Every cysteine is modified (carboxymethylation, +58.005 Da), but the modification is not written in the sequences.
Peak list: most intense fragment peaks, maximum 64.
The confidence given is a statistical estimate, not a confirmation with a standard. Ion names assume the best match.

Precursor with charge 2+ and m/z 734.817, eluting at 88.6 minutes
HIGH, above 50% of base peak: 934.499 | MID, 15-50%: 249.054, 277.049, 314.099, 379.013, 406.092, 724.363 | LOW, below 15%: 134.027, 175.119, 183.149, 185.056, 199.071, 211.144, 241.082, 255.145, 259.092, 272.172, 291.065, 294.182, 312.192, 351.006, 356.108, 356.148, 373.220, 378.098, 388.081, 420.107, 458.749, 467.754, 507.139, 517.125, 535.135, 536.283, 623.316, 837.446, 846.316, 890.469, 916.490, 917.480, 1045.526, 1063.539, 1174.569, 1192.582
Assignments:
934.499 → y8
249.054 → a2
724.363 → y6
277.049 → b2
406.092 → b3
623.316 → y5
467.754 → y8^2+
1063.539 → y9
259.092 → int EE
535.135 → b4
272.172 → y2
837.446 → y7
1192.582 → y10
536.283 → y4
373.220 → y3
183.149 → int PL-CO
241.082 → int EE-H2O
458.749 → y8-H2O^2+
211.144 → int PL
916.490 → y8-H2O
312.192 → int PLT
517.125 → b4-H2O
507.139 → a4
291.065 → int CE
1045.526 → y9-H2O
420.107 → int CEE
917.480 → y8-NH3
255.145 → y2-NH3
388.081 → b3-H2O
1174.569 → y10-H2O
294.182 → int PLT-H2O
175.119 → y1
356.148 → int EEP
846.316 → b7
378.098 → a3
Rank 1: DCEEPLTSYTPR, 99%
PTMs: only the fixed ones
Formula: C61H93N15O25S
Calculated monoisotopic mass: 1467.6188 Da
Backbone bonds with an ion: 10 of 11
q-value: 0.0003
Neutral mass: 1467.619 Da
Order not shown by the fragments: D1-C2

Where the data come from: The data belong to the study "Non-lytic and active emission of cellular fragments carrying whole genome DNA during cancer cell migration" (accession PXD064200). Species: Mus musculus. The study characterises large non-lytic cellular fragments, termed motile vesicles (MoVes), released by migrating cancer cells, and asks whether they carry genomic DNA and distinct proteins. Vesicle proteins isolated from the conditioned medium of mouse 4T1 breast cancer cells were profiled by LC-MS/MS. Only one run is deposited here, so no comparisons are supported. The proteins were cleaved with trypsin. Instrument for these spectra: Orbitrap Fusion.